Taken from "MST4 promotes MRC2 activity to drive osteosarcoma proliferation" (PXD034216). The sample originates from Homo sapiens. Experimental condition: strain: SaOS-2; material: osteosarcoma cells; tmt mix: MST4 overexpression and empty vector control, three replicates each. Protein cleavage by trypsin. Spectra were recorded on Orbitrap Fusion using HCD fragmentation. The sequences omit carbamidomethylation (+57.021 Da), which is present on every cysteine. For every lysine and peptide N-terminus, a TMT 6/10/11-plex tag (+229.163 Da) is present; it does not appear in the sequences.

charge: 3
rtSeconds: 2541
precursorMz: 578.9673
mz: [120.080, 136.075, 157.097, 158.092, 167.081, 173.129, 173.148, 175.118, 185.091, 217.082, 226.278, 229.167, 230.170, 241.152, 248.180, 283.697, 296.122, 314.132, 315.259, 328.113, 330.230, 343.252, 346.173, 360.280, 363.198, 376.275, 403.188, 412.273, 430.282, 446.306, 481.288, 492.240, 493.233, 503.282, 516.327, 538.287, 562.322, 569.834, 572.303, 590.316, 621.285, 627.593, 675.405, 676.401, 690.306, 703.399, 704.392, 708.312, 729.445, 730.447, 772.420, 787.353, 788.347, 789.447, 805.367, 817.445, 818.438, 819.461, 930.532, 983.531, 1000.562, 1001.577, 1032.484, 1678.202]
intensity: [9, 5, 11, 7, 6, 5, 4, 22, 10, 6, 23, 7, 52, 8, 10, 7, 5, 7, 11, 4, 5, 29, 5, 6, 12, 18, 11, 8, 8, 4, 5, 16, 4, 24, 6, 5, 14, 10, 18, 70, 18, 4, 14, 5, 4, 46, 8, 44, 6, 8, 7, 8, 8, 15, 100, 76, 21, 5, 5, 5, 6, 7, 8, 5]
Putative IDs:
* ICSLNLPSEESTR, probability 99%
PTMs: only the fixed ones
Error: -1.2 ppm
Intensity explained: 73%
Bonds covered: 11 of 12
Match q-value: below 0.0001
From protein: DNA repair and recombination protein RAD54B (RAD54B, Q9Y620)
Precursor neutral mass: 1733.880 Da
Matched peaks:
- 175.118: y1
- 363.198: y3
- 492.240: y4
- 621.285: y5
- 708.312: y6
- 805.367: y7
- 403.188: y7²⁺
- 1032.484: y9
- 343.252: b1
- 503.282: b2
- 590.316: b3
- 703.399: b4
- 817.445: b5
- 930.532: b6
- 158.092: y1-NH3
- 346.173: y3-NH3
- 690.306: y6-H2O
- 787.353: y7-H2O
- 788.347: y7-NH3
- 572.303: b3-H2O
- 315.259: a1
- 562.322: a3
- 675.405: a4
- 789.447: a5
- 157.097: int PS-CO
- 167.081: int PS-H2O
- 185.091: int PS
- 217.082: int SE
- 296.122: int PSE-H2O
- 314.132: int PSE
- 230.170: cleaved tag